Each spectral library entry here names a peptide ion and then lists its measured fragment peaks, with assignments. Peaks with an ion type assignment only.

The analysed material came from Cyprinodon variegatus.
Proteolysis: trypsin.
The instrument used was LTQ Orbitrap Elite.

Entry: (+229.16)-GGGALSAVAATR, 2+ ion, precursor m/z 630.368
mass_to_charge: 112.087, intensity: 2, assignment: imm. R-17
mass_to_charge: 158.093, intensity: 8, assignment: y1-17
mass_to_charge: 175.119, intensity: 35, assignment: y1
mass_to_charge: 230.170, intensity: 33, assignment: tag ion
mass_to_charge: 242.149, intensity: 4, assignment: int GAL
mass_to_charge: 254.151, intensity: 2, assignment: int ALS-18
mass_to_charge: 258.145, intensity: 3, assignment: int SAV
mass_to_charge: 259.197, intensity: 3, assignment: a1
mass_to_charge: 272.160, intensity: 2, assignment: int ALS
mass_to_charge: 287.192, intensity: 7, assignment: b1
mass_to_charge: 316.219, intensity: 2, assignment: a2
mass_to_charge: 329.182, intensity: 2, assignment: int GALS
mass_to_charge: 344.213, intensity: 4, assignment: b2
mass_to_charge: 347.203, intensity: 6, assignment: y3
mass_to_charge: 401.214, intensity: 2, assignment: y4-17
mass_to_charge: 401.235, intensity: 5, assignment: b3
mass_to_charge: 418.242, intensity: 4, assignment: y4
mass_to_charge: 444.278, intensity: 10, assignment: a4
mass_to_charge: 472.272, intensity: 28, assignment: b4
mass_to_charge: 517.310, intensity: 4, assignment: y5
mass_to_charge: 557.360, intensity: 4, assignment: a5
mass_to_charge: 585.356, intensity: 20, assignment: b5
mass_to_charge: 588.348, intensity: 3, assignment: y6
mass_to_charge: 644.392, intensity: 2, assignment: a6
mass_to_charge: 654.377, intensity: 35, assignment: b6-18
mass_to_charge: 672.387, intensity: 33, assignment: b6
mass_to_charge: 675.377, intensity: 9, assignment: y7
mass_to_charge: 715.428, intensity: 10, assignment: a7
mass_to_charge: 725.414, intensity: 22, assignment: b7-18
mass_to_charge: 743.425, intensity: 50, assignment: b7
mass_to_charge: 842.493, intensity: 13, assignment: b8
mass_to_charge: 913.529, intensity: 9, assignment: b9
mass_to_charge: 916.521, intensity: 4, assignment: y10
mass_to_charge: 973.535, intensity: 6, assignment: y11
mass_to_charge: 984.562, intensity: 3, assignment: b10
mass_to_charge: 1259.727, intensity: 100, assignment: parent
Probability: 99%

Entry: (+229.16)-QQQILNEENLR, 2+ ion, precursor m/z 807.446
mass_to_charge: 158.092, intensity: 18, assignment: y1-17
mass_to_charge: 175.119, intensity: 70, assignment: y1
mass_to_charge: 230.170, intensity: 92, assignment: tag ion
mass_to_charge: 271.176, intensity: 13, assignment: y2-17
mass_to_charge: 288.203, intensity: 15, assignment: y2
mass_to_charge: 330.234, intensity: 46, assignment: a1
mass_to_charge: 355.125, intensity: 7, assignment: int NEE-18
mass_to_charge: 357.177, intensity: 7, assignment: int LNE
mass_to_charge: 358.229, intensity: 54, assignment: b1
mass_to_charge: 370.208, intensity: 10, assignment: int QQI
mass_to_charge: 373.136, intensity: 8, assignment: int NEE
mass_to_charge: 385.219, intensity: 21, assignment: y3-17
mass_to_charge: 402.247, intensity: 28, assignment: y3
mass_to_charge: 458.293, intensity: 12, assignment: a2
mass_to_charge: 486.287, intensity: 41, assignment: b2
mass_to_charge: 531.287, intensity: 30, assignment: y4
mass_to_charge: 586.351, intensity: 17, assignment: a3
mass_to_charge: 614.346, intensity: 100, assignment: b3
mass_to_charge: 660.327, intensity: 10, assignment: y5
mass_to_charge: 699.436, intensity: 18, assignment: a4
mass_to_charge: 727.429, intensity: 55, assignment: b4
mass_to_charge: 757.343, intensity: 19, assignment: y6-17
mass_to_charge: 774.376, intensity: 17, assignment: y6
mass_to_charge: 823.485, intensity: 6, assignment: b5-17
mass_to_charge: 840.514, intensity: 28, assignment: b5
mass_to_charge: 887.458, intensity: 34, assignment: y7
mass_to_charge: 926.561, intensity: 6, assignment: a6
mass_to_charge: 954.551, intensity: 15, assignment: b6
mass_to_charge: 1000.540, intensity: 24, assignment: y8
mass_to_charge: 1055.605, intensity: 5, assignment: a7
mass_to_charge: 1083.592, intensity: 15, assignment: b7
mass_to_charge: 1111.567, intensity: 7, assignment: y9-17
mass_to_charge: 1128.592, intensity: 16, assignment: y9
mass_to_charge: 1212.634, intensity: 11, assignment: b8
mass_to_charge: 1239.622, intensity: 18, assignment: y10-17
mass_to_charge: 1256.658, intensity: 22, assignment: y10
mass_to_charge: 1613.875, intensity: 53, assignment: parent
Probability: 99%

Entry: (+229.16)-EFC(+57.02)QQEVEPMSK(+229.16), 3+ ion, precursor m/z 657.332
mass_to_charge: 101.071, intensity: 16, assignment: imm. Q
mass_to_charge: 102.055, intensity: 18, assignment: imm. E
mass_to_charge: 104.053, intensity: 8, assignment: imm. M
mass_to_charge: 120.081, intensity: 9, assignment: imm. F
mass_to_charge: 133.043, intensity: 19, assignment: imm. C(cam)
mass_to_charge: 230.170, intensity: 100, assignment: tag ion
mass_to_charge: 326.170, intensity: 7, assignment: int VEP
mass_to_charge: 331.218, intensity: 8, assignment: a1
mass_to_charge: 359.213, intensity: 41, assignment: b1
mass_to_charge: 376.276, intensity: 44, assignment: y1
mass_to_charge: 463.307, intensity: 62, assignment: y2
mass_to_charge: 478.286, intensity: 13, assignment: a2
mass_to_charge: 506.281, intensity: 45, assignment: b2
mass_to_charge: 594.347, intensity: 64, assignment: y3
mass_to_charge: 638.316, intensity: 27, assignment: a3
mass_to_charge: 666.312, intensity: 57, assignment: b3
mass_to_charge: 673.395, intensity: 9, assignment: y4-18
mass_to_charge: 691.401, intensity: 93, assignment: y4
mass_to_charge: 766.374, intensity: 13, assignment: a4
mass_to_charge: 794.370, intensity: 65, assignment: b4
mass_to_charge: 820.439, intensity: 21, assignment: y5
mass_to_charge: 894.430, intensity: 10, assignment: a5
mass_to_charge: 922.430, intensity: 32, assignment: b5
Probability: 99%

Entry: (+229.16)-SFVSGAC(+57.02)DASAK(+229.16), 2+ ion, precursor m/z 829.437
mass_to_charge: 120.081, intensity: 5, assignment: imm. F
mass_to_charge: 133.043, intensity: 4, assignment: imm. C(cam)
mass_to_charge: 230.170, intensity: 100, assignment: tag ion
mass_to_charge: 289.207, intensity: 21, assignment: a1
mass_to_charge: 317.202, intensity: 49, assignment: b1
mass_to_charge: 347.102, intensity: 6, assignment: int AC(+57.02)D
mass_to_charge: 376.276, intensity: 26, assignment: y1
mass_to_charge: 436.276, intensity: 32, assignment: a2
mass_to_charge: 446.261, intensity: 6, assignment: b2-18
mass_to_charge: 447.312, intensity: 16, assignment: y2
mass_to_charge: 464.271, intensity: 51, assignment: b2
mass_to_charge: 534.345, intensity: 23, assignment: y3
mass_to_charge: 563.339, intensity: 30, assignment: b3
mass_to_charge: 605.382, intensity: 22, assignment: y4
mass_to_charge: 622.376, intensity: 5, assignment: a4
mass_to_charge: 650.370, intensity: 19, assignment: b4
mass_to_charge: 689.381, intensity: 3, assignment: b5-18
mass_to_charge: 707.392, intensity: 16, assignment: b5
mass_to_charge: 720.412, intensity: 8, assignment: y5
mass_to_charge: 750.433, intensity: 10, assignment: a6
mass_to_charge: 778.431, intensity: 16, assignment: b6
mass_to_charge: 880.437, intensity: 12, assignment: y6
mass_to_charge: 1008.489, intensity: 11, assignment: y8
mass_to_charge: 1053.484, intensity: 31, assignment: b8
mass_to_charge: 1095.531, intensity: 22, assignment: y9
mass_to_charge: 1124.521, intensity: 6, assignment: b9
mass_to_charge: 1194.588, intensity: 3, assignment: y10
mass_to_charge: 1211.549, intensity: 4, assignment: b10
mass_to_charge: 1341.656, intensity: 3, assignment: y11
mass_to_charge: 1657.864, intensity: 26, assignment: parent
Probability: 99%

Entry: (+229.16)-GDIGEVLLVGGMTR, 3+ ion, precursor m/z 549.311
mass_to_charge: 102.055, intensity: 4, assignment: imm. E
mass_to_charge: 104.053, intensity: 7, assignment: imm. M
mass_to_charge: 158.093, intensity: 6, assignment: y1-17
mass_to_charge: 175.119, intensity: 9, assignment: y1
mass_to_charge: 185.165, intensity: 7, assignment: int VL-28
mass_to_charge: 213.159, intensity: 4, assignment: int VL
mass_to_charge: 214.119, intensity: 3, assignment: int VGG
mass_to_charge: 230.171, intensity: 4, assignment: tag ion
mass_to_charge: 258.155, intensity: 8, assignment: y2-18
mass_to_charge: 259.140, intensity: 13, assignment: y2-17
mass_to_charge: 402.219, intensity: 17, assignment: b2
mass_to_charge: 464.228, intensity: 5, assignment: y4
mass_to_charge: 515.303, intensity: 12, assignment: b3
mass_to_charge: 521.250, intensity: 34, assignment: y5
mass_to_charge: 572.323, intensity: 29, assignment: b4
mass_to_charge: 620.318, intensity: 25, assignment: y6
mass_to_charge: 673.371, intensity: 25, assignment: a5
mass_to_charge: 701.366, intensity: 100, assignment: b5
mass_to_charge: 733.399, intensity: 21, assignment: y7
mass_to_charge: 772.445, intensity: 15, assignment: a6
mass_to_charge: 800.435, intensity: 60, assignment: b6
mass_to_charge: 846.482, intensity: 9, assignment: y8
mass_to_charge: 913.518, intensity: 11, assignment: b7
Probability: 99%